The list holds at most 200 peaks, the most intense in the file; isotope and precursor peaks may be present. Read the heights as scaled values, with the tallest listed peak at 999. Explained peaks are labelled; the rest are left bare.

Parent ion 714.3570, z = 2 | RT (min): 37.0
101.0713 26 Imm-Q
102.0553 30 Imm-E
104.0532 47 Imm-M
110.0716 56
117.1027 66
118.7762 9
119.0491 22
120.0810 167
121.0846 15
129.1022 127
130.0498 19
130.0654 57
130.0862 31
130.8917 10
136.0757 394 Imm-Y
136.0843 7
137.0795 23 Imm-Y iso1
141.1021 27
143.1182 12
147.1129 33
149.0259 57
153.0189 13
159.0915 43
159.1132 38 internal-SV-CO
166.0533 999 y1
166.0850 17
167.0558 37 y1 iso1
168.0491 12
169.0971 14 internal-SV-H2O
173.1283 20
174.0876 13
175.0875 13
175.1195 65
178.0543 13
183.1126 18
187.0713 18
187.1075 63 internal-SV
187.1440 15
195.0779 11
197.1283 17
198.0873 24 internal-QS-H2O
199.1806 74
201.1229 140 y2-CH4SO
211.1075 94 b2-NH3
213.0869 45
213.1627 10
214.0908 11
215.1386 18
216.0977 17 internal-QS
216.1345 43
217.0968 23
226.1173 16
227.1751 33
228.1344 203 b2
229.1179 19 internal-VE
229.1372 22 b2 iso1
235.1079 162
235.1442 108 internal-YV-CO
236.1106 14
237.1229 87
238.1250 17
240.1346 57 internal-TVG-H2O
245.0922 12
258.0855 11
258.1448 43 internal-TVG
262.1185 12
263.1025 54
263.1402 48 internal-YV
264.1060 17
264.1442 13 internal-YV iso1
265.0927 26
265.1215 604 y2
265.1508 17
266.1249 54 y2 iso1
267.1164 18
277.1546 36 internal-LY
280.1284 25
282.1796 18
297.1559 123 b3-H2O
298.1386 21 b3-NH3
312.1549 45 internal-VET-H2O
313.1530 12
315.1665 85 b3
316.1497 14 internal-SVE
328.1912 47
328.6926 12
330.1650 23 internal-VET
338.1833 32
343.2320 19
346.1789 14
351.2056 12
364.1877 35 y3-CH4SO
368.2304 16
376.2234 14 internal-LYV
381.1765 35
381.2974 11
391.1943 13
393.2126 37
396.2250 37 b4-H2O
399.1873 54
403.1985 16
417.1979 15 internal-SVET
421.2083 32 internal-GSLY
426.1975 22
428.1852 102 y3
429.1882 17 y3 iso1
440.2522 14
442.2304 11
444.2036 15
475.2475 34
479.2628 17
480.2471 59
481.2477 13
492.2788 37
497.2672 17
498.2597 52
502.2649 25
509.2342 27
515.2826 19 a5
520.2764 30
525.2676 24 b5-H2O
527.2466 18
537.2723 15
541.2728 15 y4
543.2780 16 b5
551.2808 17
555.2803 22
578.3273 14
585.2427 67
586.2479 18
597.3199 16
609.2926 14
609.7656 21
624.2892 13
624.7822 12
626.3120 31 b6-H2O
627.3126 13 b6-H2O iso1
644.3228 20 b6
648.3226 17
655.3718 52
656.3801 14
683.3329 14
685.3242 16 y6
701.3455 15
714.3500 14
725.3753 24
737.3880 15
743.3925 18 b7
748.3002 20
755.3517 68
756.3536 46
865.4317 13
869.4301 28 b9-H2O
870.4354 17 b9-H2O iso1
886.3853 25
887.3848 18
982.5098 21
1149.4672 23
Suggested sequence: VQSVETVGSLYVM[+15.9949]
Match probability: 99%
Mods: oxidation on M13
Calculated monoisotopic mass: 1426.7014 Da
Mass error: -1.4 ppm
Matched intensity: 56%
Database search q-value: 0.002
Source protein: Fibrinogen alpha chain (LOC106578169, A0A1S3N9Y0)
Protein positions: 209-221
Termini: one end was not made by the enzyme
Residues the ladder does not order: V1-Q2, V4-E5, G8-S9

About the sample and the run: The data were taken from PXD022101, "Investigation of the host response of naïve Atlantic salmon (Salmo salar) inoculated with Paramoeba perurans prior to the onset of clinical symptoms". Sample origin: Salmo salar. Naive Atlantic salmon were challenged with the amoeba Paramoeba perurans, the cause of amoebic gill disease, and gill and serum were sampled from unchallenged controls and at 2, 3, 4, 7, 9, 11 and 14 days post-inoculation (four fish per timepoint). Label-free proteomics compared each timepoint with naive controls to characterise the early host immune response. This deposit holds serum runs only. The digest was prepared with trypsin. Instrument: Q Exactive, HCD.